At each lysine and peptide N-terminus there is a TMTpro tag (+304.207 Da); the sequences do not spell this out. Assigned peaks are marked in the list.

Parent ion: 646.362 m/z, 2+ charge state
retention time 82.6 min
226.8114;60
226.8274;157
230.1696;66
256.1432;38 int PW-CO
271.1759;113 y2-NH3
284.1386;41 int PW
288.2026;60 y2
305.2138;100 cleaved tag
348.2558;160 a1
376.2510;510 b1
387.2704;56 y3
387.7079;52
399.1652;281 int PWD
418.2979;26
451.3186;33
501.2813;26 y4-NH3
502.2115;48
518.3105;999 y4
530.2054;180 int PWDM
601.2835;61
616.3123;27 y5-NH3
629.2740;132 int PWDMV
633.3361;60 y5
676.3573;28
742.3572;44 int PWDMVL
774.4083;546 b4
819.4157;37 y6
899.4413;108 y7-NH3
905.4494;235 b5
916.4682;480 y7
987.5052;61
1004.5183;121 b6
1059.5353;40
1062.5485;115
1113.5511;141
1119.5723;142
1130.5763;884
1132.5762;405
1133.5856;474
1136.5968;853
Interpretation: APWDMVLR (secure)
Modified residues: only the fixed ones; Calculated mass: 1290.7079 Da; Matched intensity: 54%; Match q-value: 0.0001; Neutral mass: 1290.709 Da; Stretches of unproven order: L7-R8

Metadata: The sample derives from Bdellovibrio bacteriovorus HD100. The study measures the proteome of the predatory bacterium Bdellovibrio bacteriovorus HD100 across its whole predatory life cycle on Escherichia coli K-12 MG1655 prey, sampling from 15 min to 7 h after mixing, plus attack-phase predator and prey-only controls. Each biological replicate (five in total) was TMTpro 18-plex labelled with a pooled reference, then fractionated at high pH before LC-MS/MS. Cell pellets boiled in SDS/DTT, SP3 cleanup, trypsin digestion, TMTpro 18-plex labelling with pooled reference, high-pH reversed-phase prefractionation into 9 pools, nano-LC C18 DDA on Orbitrap with HCD. Sample details: strain: HD100 and K-12 MG1655; material: cell pellet; genotype: wild type; medium: Ca/HEPES buffer. Proteolysis: trypsin. Analysis was carried out on Orbitrap Fusion Lumos.